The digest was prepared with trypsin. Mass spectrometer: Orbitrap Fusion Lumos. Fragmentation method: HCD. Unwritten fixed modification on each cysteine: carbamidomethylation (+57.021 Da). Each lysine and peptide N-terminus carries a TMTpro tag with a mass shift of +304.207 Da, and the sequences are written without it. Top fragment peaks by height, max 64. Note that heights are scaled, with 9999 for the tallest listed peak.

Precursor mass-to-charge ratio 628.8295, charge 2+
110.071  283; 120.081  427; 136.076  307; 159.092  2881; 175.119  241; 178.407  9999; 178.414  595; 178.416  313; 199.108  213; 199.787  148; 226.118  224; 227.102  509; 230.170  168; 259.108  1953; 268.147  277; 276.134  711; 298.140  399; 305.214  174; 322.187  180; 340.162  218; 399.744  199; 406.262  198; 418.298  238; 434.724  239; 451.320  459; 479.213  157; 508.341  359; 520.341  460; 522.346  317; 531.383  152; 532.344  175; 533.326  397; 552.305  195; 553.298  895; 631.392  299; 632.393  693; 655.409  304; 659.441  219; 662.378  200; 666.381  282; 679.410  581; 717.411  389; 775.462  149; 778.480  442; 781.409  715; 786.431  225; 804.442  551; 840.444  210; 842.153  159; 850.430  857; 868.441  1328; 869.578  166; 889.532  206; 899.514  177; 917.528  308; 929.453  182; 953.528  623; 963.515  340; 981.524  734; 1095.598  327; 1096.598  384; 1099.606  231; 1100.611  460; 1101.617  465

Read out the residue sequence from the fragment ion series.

The precursor ion at m/z 628.8295 carries charge 2+, so its neutral mass is 1255.644 Da.

b ions in order from the N-terminus, measured from a proton (1.007):
b1 406.262: +405.255 = T with the terminal +304.21
b2 553.298: +147.036 = M(+15.99)
b3 666.381: +113.083 = L/I
b4 781.409: +115.028 = D
b5 868.441: +87.032 = S
b6 981.524: +113.083 = L/I
What remains between the final b ion and the whole peptide (MH+, less water)? 257.12 = perhaps A + W, or E + Q (order unknown)

From these steps alone: TM[Oxidation]LDSL(257.12 Da). L is written for L/I.

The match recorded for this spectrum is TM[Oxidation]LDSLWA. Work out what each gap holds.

WA accounts for the 257.12 gap (calc. 257.116).
Calculated mass 1255.644 Da; observed 1255.644 Da.

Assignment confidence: 99%
Marked peaks:
159.092: imm W
868.441: b(5)
553.298: b(2)
850.430: b(5)-H2O
981.524: b(6)
781.409: b(4)
276.134: y(2)
953.528: a(6)
804.442: b(5)-CH4SO
717.411: b(4)-CH4SO
963.515: b(6)-H2O
917.528: b(6)-CH4SO
666.381: b(3)
840.444: a(5)
406.262: b(1)
305.214: intact tag